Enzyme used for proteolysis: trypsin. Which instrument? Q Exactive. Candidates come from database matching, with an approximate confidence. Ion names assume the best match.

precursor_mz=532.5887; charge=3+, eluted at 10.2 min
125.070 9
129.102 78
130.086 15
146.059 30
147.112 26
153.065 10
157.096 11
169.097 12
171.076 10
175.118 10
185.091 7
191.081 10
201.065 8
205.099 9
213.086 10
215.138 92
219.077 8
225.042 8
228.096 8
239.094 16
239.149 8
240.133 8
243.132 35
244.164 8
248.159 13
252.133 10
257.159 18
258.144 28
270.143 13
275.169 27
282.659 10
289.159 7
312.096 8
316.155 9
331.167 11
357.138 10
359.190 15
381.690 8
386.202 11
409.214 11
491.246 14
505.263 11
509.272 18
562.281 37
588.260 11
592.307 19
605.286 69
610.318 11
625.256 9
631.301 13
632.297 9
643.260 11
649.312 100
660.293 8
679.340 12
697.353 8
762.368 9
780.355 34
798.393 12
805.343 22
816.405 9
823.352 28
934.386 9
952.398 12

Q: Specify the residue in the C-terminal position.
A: Lysine (K).

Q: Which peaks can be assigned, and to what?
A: y(1) +K at 147.112; y(2) +Q at 275.169; y(4) +TE at 505.263; y(5) +G at 562.281; y(6) +S at 649.312; y(7) +M at 780.355; b(3) +ETK at 359.190; b(8) at 816.405; y(1)-H2O at 129.102; y(1)-NH3 at 130.086; y(2)-H2O at 257.159; y(2)-NH3 at 258.144; y(3)-H2O at 386.202; y(6)-H2O at 631.301; y(6)-H2O++ at 316.155; b(2)-H2O at 213.086; b(5)-H2O at 509.272; b(6)-H2O at 610.318; b(7)-H2O at 697.353; b(8)-H2O at 798.393; b(12)-NH3++ at 588.260; internal-PAT-H2O at 252.133; internal-PAT at 270.143

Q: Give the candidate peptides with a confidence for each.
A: ETKPATSTMSGTEQK, 99%

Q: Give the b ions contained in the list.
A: b3 and b8.

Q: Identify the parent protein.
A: Uncharacterized protein (NITMOv2_1068, A0A0K2G9G8), residues 39 to 53.